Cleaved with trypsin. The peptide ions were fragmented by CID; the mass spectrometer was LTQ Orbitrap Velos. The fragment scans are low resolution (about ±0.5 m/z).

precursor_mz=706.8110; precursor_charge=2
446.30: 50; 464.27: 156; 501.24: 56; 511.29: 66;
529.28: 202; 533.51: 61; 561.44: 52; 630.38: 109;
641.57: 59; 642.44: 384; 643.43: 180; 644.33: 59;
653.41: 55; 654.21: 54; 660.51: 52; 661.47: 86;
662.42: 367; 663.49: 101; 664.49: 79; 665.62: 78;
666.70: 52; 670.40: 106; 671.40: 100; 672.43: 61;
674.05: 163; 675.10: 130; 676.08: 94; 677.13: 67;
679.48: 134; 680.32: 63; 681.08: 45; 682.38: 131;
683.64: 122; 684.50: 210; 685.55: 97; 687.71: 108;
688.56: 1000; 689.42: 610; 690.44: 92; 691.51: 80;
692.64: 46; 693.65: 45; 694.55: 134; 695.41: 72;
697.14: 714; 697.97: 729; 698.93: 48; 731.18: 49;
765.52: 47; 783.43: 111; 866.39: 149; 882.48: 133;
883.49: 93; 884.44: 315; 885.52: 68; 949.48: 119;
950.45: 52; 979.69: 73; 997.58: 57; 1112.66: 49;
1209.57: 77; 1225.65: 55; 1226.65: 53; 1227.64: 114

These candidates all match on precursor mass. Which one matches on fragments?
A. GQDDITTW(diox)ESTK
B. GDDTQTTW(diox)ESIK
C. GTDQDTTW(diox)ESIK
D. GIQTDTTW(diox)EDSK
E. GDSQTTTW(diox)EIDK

Best fit: A
The counts of b and y ions that match are 11 for A, 1 for B, 1 for C, 0 for D and 1 for E.

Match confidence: 0.90
Fragment annotation: y4-H2O (446.30), y4 (464.27), a5 (501.24), b5-H2O (511.29), b5 (529.28), b6 (630.38), y5 (682.38), prec-H2O 2+ (697.97), y6 (783.43), y7-H2O (866.39), y7 (884.44), y7 13C (885.52), b8 (949.48), b8 13C (950.45), y8 (997.58), y9 (1112.66), y10-H2O (1209.57), y10 (1227.64)